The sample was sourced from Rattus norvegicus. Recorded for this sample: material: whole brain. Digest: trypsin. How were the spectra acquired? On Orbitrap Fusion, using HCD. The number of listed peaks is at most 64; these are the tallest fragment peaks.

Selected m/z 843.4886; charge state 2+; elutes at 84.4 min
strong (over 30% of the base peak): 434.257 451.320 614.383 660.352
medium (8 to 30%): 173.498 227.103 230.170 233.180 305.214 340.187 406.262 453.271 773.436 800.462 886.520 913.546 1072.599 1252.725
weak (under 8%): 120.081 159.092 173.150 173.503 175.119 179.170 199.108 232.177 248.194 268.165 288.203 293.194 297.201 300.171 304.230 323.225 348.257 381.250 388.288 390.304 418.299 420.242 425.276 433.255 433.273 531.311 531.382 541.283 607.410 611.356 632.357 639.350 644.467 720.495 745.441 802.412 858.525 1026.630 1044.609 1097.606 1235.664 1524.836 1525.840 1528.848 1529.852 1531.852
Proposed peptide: [+304.2071]-EPEILWYK[+304.2071]
Conf.: near certain
Mods: a TMTpro tag on the N-terminus and a TMTpro tag on K8
Theoretical neutral mass: 1684.9685 Da
Precursor error: -3.5 ppm
Bonds covered: 7 of 7
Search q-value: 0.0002
Taxon: Rattus norvegicus
Observed mass: 1684.963 Da
Order not shown by the fragments: none
What each peak is: immonium W 159.092 | internal PE-CO 199.108 | internal PE 227.103 | internal LW 300.171 | intact tag 305.214 | internal PEI 340.187 | a1+ 406.262 | b1+ 434.257 | y1+ 451.320 | internal PEIL 453.271 | b2+ 531.311 | y2+ 614.383 | a3+ 632.357 | internal PEILW 639.350 | b3+ 660.352 | a4+ 745.441 | b4+ 773.436 | y3+ 800.462 | internal PEILWY 802.412 | a5+ 858.525 | b5+ 886.520 | y4+ 913.546 | y5+ 1026.630 | a6+ 1044.609 | b6+ 1072.599 | b7+ 1235.664 | y7+ 1252.725